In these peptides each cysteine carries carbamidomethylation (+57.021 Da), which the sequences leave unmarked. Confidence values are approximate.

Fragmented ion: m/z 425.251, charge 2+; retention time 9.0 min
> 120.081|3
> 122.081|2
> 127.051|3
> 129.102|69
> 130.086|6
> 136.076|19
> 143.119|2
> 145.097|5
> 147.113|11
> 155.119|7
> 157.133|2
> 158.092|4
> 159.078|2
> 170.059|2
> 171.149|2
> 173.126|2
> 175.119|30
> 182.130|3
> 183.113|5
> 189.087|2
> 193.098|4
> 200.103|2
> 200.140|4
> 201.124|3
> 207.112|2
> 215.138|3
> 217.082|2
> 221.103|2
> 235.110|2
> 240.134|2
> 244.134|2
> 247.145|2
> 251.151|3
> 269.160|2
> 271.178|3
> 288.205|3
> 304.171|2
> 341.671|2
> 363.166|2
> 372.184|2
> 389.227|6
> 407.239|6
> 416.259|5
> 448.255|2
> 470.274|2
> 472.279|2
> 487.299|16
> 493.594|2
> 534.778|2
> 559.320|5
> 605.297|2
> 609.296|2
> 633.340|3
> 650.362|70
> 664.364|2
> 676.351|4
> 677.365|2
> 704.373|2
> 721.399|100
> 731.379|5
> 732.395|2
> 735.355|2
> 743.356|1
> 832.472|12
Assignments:
175.119 y1
288.205 y2
416.259 y3
487.299 y4
650.362 y5
721.399 y6
200.140 b2
158.092 y1-NH3
271.178 y2-NH3
470.274 y4-NH3
633.340 y5-NH3
704.373 y6-NH3
182.130 b2-H2O
183.113 b2-NH3
200.103 internal AQ
207.112 internal AY-CO
235.110 internal AY
363.166 internal YAQ
136.076 Imm-Y
Shortlist:
1) KAYAQIR: 0.99
Mods: none
Formula: C38H64N12O10
Share of listed intensity explained: 57%
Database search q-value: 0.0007
Protein: Alpha-aminoadipic semialdehyde dehydrogenase (ALDH7A1, P49419)
Neutral mass: 848.487 Da

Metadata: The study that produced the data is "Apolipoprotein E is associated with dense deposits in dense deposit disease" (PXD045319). Taxonomy: Homo sapiens. Sample conditions: material: laser-microdissected glomeruli (FFPE kidney biopsy). Digestion of the proteins employed trypsin.